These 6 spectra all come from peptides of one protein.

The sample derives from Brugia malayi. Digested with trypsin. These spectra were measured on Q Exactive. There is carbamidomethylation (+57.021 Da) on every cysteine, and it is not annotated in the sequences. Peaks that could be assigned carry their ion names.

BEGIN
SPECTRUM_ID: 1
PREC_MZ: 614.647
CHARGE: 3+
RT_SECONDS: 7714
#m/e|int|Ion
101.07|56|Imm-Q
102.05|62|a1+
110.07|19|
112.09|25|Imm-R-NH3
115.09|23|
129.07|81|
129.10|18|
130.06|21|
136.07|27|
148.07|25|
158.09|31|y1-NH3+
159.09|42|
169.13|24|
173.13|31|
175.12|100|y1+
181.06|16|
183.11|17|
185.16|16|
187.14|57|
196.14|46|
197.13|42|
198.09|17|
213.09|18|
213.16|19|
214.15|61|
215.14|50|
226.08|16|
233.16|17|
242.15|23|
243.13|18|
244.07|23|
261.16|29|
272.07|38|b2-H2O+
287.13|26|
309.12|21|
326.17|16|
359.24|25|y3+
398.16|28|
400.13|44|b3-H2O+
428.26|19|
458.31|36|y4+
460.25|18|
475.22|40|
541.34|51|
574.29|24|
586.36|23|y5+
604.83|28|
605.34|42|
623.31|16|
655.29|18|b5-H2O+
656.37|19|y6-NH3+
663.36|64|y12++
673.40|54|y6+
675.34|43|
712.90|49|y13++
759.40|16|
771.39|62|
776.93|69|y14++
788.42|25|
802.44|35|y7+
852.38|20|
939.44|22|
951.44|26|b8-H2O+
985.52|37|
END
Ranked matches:
- ECQVRPQAAESQVALR, confident, 99%

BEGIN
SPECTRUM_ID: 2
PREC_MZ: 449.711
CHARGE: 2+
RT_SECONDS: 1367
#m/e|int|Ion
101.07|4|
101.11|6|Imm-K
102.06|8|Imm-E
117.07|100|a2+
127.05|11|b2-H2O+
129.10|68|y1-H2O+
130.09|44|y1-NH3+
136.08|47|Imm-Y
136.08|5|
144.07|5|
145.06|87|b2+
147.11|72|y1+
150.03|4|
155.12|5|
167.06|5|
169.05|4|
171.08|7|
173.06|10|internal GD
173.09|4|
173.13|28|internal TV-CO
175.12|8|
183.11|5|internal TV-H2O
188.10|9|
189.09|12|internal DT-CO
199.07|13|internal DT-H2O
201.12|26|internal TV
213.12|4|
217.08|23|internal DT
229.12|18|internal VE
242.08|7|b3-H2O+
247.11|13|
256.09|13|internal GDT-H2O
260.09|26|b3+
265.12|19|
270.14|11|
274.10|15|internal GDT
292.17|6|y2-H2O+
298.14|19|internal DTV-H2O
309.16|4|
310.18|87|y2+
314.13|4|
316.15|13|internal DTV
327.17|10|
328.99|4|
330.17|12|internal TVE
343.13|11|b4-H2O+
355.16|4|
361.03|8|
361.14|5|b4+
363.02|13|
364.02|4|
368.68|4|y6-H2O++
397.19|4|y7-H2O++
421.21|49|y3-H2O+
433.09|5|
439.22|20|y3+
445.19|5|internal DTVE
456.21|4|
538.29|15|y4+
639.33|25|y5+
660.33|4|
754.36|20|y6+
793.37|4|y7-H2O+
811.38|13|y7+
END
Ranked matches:
- SGDTVEYK, confident, 99%

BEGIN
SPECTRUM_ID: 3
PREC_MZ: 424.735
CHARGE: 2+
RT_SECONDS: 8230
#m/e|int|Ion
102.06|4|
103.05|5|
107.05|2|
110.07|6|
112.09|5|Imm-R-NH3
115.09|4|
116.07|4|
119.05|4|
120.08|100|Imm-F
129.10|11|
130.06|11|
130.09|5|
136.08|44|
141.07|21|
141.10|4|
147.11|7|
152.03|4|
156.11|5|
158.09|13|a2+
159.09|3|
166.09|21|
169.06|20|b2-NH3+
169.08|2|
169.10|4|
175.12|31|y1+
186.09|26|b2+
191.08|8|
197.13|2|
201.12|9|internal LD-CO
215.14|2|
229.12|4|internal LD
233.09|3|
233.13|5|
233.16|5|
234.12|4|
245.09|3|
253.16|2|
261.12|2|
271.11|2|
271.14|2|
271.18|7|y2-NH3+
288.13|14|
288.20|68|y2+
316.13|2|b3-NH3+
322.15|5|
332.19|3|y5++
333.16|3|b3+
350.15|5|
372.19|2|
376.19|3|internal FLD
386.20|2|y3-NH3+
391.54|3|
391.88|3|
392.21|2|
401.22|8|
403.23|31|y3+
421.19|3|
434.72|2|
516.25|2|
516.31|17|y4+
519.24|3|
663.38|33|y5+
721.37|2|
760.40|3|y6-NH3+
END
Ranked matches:
- ANFLDLR, confident, 99%

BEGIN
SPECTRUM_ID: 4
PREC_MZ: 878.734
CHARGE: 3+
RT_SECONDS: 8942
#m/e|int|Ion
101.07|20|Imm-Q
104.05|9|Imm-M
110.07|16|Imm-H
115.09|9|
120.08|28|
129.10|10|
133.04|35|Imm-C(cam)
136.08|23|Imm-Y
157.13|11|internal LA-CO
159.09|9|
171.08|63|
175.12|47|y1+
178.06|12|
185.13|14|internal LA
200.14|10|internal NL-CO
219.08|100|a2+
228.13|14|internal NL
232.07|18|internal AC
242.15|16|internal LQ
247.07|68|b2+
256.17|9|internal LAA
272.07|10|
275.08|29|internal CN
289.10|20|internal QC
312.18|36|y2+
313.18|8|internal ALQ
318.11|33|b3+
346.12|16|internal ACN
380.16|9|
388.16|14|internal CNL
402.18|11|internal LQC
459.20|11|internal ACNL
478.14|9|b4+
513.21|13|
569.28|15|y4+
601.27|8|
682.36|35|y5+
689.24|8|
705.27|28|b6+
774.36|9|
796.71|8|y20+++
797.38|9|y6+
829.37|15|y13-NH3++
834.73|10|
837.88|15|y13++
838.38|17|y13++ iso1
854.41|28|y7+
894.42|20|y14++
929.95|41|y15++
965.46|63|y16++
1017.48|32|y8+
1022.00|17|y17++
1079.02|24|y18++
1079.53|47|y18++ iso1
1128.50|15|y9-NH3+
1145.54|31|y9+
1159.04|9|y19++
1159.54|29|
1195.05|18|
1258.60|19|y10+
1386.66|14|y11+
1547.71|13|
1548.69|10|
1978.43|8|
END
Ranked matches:
- DMACNLAALQCQIQYGDLQEHR, confident, 99%

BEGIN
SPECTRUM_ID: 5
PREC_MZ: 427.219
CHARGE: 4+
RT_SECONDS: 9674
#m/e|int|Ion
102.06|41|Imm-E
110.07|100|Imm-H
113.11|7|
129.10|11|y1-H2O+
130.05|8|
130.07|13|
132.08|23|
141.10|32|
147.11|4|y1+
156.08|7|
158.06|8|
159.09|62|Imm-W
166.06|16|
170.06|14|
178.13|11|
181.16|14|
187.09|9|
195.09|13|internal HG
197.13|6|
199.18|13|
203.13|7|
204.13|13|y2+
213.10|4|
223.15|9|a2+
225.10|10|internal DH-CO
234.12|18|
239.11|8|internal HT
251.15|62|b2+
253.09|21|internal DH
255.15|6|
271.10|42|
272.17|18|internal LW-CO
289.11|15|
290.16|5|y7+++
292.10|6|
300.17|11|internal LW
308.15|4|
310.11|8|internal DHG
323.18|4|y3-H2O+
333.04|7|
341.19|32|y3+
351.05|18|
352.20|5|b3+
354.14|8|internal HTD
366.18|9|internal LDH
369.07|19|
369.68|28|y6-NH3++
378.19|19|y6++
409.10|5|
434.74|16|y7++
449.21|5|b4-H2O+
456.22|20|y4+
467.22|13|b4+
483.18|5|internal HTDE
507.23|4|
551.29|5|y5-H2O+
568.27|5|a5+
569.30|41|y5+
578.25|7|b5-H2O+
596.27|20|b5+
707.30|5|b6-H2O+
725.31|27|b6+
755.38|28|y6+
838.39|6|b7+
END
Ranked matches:
- LHTDEELLWLDHGK, confident, 99%

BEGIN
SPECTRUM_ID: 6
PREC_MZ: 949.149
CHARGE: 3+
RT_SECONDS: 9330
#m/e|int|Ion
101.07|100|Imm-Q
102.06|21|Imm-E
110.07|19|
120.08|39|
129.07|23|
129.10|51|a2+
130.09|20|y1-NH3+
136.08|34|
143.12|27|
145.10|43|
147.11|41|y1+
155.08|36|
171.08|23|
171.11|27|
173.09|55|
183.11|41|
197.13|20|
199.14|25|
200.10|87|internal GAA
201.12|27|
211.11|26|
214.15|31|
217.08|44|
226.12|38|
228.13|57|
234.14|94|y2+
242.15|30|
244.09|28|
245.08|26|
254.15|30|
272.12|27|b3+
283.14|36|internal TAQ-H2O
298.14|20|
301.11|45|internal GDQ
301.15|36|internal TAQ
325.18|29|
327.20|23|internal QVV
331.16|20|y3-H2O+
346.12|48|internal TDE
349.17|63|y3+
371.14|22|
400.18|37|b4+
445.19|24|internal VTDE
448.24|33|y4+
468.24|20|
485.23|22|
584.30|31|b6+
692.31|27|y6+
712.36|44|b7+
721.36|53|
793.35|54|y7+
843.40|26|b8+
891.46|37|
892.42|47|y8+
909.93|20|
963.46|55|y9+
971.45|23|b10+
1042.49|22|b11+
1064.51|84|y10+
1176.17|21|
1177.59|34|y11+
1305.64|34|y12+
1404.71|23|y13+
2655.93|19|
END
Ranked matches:
- VGDQLAQMGAATAQVVQLTAVTDEVDSK, confident, 99%

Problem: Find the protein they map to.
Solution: BMA-TLN-1, isoform a (bma-tln-1, A0A0J9Y905).